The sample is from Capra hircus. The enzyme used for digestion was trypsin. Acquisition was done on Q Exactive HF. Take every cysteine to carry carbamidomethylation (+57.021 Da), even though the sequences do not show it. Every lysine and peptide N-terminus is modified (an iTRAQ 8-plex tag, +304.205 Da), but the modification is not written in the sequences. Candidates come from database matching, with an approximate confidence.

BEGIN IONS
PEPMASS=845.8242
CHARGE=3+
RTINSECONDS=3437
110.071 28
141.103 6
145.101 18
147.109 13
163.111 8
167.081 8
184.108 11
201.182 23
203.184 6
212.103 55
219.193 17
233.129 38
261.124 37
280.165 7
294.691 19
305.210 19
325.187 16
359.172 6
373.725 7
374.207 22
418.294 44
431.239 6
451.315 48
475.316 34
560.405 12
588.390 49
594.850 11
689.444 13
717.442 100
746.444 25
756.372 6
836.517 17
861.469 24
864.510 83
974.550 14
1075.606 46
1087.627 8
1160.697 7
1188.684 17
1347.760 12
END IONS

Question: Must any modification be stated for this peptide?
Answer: Modifications to report: none.

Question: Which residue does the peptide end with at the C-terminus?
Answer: Lysine, symbol K.

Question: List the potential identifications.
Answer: LGLEFPNLPYLIDGTHK 90%

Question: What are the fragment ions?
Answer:
- 451.32: y1
- 294.69: y2++
- 746.44: y4
- 373.73: y4++
- 861.47: y5
- 431.24: y5++
- 974.55: y6
- 1087.63: y7
- 1347.76: y9
- 418.29: b1
- 475.32: b2
- 717.44: b4
- 864.51: b5
- 1075.61: b7
- 1188.68: b8
- 560.41: a3
- 689.44: a4
- 836.52: a5
- 1160.70: a8
- 184.11: internal-PN-CO
- 212.10: internal-PN
- 233.13: internal-PY-CO
- 261.12: internal-PY
- 325.19: internal-PNL
- 359.17: internal-FPN
- 374.21: internal-LPY
- 110.07: imm H
- 305.21: whole tag

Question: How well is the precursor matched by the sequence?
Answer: The theoretical m/z is 845.8192, which gives an error of +5.9 ppm.